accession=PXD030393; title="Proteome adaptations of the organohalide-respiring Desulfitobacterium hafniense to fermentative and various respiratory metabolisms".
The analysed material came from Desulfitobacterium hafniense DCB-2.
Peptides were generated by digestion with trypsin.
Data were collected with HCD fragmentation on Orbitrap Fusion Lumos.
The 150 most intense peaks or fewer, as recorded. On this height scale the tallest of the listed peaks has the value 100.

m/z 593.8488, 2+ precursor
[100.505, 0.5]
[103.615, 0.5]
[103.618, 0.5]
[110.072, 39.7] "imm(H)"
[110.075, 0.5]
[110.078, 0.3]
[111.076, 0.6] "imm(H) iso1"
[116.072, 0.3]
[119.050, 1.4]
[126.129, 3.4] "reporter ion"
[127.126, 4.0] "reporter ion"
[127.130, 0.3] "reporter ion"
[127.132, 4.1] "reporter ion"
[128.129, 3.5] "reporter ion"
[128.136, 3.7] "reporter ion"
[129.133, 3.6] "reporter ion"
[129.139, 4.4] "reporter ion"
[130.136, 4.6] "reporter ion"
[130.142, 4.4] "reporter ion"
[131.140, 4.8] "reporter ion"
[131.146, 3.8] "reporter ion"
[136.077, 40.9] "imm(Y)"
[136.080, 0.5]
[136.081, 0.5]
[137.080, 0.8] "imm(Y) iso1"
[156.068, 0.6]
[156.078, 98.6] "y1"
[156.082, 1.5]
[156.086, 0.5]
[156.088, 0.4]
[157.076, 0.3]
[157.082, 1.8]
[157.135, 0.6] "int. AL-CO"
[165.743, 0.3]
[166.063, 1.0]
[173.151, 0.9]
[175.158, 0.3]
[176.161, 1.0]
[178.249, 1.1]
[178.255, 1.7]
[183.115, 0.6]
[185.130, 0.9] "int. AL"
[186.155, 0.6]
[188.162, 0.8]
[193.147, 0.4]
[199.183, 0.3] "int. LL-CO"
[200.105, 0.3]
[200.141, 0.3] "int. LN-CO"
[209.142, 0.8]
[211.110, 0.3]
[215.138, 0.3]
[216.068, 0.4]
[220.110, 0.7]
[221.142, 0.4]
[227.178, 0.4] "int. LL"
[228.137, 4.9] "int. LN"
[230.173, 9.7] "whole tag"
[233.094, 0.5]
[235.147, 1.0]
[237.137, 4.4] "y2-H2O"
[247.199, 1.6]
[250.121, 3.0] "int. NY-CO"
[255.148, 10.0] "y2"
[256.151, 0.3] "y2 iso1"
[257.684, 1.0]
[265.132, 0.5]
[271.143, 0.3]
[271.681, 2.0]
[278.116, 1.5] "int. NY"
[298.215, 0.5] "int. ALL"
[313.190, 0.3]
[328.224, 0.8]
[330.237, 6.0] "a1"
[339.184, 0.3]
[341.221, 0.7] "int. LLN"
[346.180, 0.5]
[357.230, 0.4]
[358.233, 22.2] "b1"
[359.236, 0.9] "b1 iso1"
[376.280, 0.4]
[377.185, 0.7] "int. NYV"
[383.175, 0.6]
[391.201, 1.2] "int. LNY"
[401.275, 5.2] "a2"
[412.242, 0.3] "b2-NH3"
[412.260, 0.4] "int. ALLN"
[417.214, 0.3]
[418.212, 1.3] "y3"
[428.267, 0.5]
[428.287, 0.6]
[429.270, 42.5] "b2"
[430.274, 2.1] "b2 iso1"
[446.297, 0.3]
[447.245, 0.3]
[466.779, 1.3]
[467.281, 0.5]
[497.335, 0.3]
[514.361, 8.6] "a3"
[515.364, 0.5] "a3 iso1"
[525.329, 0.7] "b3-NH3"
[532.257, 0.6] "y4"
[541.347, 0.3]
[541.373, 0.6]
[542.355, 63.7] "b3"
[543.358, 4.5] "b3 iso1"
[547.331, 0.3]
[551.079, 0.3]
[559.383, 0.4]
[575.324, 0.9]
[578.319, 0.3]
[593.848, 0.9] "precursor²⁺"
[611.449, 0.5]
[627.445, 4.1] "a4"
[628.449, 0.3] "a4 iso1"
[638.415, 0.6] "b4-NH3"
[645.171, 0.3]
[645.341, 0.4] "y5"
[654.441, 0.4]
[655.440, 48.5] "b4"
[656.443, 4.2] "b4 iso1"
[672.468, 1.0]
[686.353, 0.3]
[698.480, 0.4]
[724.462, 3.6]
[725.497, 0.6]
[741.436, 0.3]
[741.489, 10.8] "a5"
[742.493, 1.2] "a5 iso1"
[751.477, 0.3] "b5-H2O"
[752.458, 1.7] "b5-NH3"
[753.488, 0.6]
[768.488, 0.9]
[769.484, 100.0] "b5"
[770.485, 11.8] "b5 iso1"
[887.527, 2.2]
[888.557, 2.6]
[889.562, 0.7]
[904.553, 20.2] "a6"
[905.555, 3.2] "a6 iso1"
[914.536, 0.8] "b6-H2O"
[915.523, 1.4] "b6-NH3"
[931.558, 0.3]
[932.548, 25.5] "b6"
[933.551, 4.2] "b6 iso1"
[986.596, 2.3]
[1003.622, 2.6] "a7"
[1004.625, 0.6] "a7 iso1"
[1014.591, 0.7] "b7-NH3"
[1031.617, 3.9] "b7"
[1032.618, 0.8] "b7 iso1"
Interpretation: [+229.1629]-QALLNYVH
Assignment confidence: confident
Mods: a TMT 6/10/11-plex tag on the N-terminus
Molecular formula: C52[13C]4H88N13[15N]O14
Error: +10.2 ppm
Taxon: Desulfitobacterium hafniense
Cleavage: one end was not made by the enzyme
Stretches of unproven order: none